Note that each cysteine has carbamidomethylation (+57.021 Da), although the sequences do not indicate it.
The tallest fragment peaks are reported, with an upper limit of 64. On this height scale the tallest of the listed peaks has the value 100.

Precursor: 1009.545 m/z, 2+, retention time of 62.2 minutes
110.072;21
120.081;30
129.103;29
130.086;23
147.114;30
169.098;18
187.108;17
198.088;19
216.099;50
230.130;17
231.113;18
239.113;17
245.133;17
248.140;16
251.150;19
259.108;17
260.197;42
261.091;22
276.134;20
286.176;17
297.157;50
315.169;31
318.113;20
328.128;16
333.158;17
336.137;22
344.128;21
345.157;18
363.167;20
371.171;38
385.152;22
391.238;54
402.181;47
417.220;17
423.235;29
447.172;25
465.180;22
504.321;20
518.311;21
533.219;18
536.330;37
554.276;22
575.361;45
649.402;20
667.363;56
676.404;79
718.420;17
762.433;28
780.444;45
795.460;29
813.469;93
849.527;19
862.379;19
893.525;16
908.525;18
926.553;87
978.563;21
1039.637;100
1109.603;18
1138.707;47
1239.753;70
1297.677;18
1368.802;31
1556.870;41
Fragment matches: y1 at 147.114, y2 at 260.197, y3 at 391.238, y4 at 504.321, y5 at 575.361, y6 at 676.404, y7 at 813.469, y8 at 926.553, y9 at 1039.637, y10 at 1138.707, y11 at 1239.753, y12 at 1368.802, y14 at 1556.870, b2 at 187.108, b3 at 315.169, y1-H2O at 129.103, y1-NH3 at 130.086, y7-H2O at 795.460, b2-H2O at 169.098, b3-H2O at 297.157, b8-H2O at 862.379, internal-SQ-H2O at 198.088, internal-SQ at 216.099, internal-HT at 239.113, internal-LM at 245.133, internal-QF-CO at 248.140, internal-LH at 251.150, internal-ME at 261.091, internal-QF at 276.134, internal-TAL at 286.176, internal-GME at 318.113, internal-QFG at 333.158, internal-FGM at 336.137, internal-SQF-H2O at 345.157, internal-SQF at 363.167, internal-TALM at 417.220, internal-LHTA at 423.235, internal-FGME at 465.180, H immonium at 110.072, F immonium at 120.081
Peptide candidates:
- VSQFGMETVILHTALMLK | 0.99
PTMs: none | Chemical formula: C91H152N22O25S2 | Theoretical neutral mass: 2017.0740 Da | Order not shown by the fragments: V1-S2, G5-M6

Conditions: Sample origin: Homo sapiens. Which fragmentation method? HCD.